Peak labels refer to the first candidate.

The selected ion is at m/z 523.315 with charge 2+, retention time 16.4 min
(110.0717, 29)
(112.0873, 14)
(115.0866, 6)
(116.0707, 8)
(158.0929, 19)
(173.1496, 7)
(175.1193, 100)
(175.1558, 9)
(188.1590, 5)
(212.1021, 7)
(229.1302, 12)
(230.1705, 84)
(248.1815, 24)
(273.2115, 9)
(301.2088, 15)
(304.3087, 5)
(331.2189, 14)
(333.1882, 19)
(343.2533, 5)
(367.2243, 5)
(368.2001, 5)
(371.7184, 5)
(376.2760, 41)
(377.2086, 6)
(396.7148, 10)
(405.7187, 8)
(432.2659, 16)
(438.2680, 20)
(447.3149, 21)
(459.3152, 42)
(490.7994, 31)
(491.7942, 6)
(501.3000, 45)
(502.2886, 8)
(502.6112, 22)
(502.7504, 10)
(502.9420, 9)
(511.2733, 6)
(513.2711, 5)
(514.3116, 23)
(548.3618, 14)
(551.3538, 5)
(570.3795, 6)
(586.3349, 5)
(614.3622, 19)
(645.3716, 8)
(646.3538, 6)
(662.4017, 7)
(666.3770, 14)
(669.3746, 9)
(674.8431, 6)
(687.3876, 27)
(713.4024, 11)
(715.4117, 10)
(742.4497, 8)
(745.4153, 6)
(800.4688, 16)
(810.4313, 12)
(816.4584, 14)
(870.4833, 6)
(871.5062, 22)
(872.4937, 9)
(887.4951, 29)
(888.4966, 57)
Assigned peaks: 175.1193: y1 | 614.3622: y6 | 715.4117: y7 | 331.2189: b1 | 432.2659: b2 | 586.3349: b4 | 687.3876: b5 | 800.4688: b6 | 871.5062: b7 | 158.0929: y1-17 | 229.1302: y2-17 | 669.3746: b5-18 | 514.3116: p-18^2+ | 112.0873: imm. R-17 | 230.1705: tag ion
Top candidate: (+229.16)-TTPGTLAR
ID confidence: 98%
Competing matches: none
Modified residues: a TMT 6/10/11-plex tag on the N-terminus; Elemental formula: C42[13C]4H81N12[15N]O14; Monoisotopic mass: 1044.6130 Da; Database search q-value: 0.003; Measured neutral mass: 1044.615 Da

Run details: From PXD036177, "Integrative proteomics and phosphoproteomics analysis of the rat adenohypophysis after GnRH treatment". Source species: Rattus norvegicus. Recorded for this sample: material: adenohypophysis; multiplexed conditions: negative control and GnRH (gonadorelin) treated. Digestion protease: trypsin. MS instrument: Q Exactive HF | fragmentation: HCD.